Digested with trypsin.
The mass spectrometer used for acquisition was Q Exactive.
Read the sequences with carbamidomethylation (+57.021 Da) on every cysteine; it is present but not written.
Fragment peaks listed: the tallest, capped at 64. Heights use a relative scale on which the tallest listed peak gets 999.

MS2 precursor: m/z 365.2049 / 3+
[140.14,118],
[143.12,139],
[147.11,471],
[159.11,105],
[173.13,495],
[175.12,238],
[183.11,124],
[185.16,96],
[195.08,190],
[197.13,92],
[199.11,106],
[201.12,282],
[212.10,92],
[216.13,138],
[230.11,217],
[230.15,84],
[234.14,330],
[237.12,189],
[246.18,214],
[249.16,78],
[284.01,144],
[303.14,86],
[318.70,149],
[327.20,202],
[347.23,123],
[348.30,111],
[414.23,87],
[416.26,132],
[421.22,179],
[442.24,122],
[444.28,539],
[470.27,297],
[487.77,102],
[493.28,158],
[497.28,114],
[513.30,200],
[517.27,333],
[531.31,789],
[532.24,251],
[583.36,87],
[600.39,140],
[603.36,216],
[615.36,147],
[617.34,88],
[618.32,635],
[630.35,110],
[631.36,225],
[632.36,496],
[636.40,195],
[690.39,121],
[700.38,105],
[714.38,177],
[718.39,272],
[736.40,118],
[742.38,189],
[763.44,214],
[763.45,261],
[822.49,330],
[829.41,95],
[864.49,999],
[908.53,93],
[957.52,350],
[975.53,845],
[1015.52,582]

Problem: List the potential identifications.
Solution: TQTYRPLSK
Posterior probability: 0.99

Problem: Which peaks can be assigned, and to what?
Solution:
ion	m/z
y1	147.11
y2	234.14
y3	347.23
y4	444.28
y6	763.45
y7	864.49
b2	230.11
y2-H2O	216.13
y5-NH3	583.36
y8-NH3	975.53
y8-H2O++	487.77
b2-H2O	212.10
int(TYR)	421.22

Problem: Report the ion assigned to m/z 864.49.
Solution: m/z 864.49 corresponds to y7, i.e. the last 7 residues (TYRPLSK), charge 1+.